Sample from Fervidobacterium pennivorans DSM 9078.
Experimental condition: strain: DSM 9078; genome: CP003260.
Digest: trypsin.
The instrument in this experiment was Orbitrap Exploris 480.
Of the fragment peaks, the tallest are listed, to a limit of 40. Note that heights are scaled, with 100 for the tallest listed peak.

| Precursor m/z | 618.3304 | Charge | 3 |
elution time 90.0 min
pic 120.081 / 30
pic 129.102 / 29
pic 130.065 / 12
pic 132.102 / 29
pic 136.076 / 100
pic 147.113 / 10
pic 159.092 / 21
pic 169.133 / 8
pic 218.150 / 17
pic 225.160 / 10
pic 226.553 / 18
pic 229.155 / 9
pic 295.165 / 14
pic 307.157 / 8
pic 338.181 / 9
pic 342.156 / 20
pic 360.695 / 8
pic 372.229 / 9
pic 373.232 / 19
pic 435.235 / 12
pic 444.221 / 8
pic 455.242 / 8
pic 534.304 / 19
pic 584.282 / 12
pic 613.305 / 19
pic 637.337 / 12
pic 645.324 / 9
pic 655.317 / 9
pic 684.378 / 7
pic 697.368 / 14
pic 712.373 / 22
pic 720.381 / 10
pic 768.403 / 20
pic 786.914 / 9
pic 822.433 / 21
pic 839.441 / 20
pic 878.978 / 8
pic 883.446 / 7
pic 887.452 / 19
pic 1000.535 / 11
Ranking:
1. FGHIELAAPVTHVWYL	confident
PTMs: none; Formula: C91H129N21O21; Theoretical neutral mass: 1851.9672 Da; Intensity explained: 53%; Protein: DNA-directed RNA polymerase subunit beta' (rpoC, H9UF08); Location: 94-109; Organism: Fervidobacterium pennivorans; Neutral mass: 1851.969 Da; Residues the ladder does not order: F1-H3, P9-H12, V13-W14
Peak identities:
ion	m/z
imm(F)	120.081
y1	132.102
imm(Y)	136.076
imm(W)	159.092
y2	295.165
int. VTH	338.181
b3	342.156
int. PVTH	435.235
b4	455.242
int. PVTHV	534.304
b5	584.282
b12++	637.337
b6	697.368
int. PVTHVW	720.381
b7	768.403
b8	839.441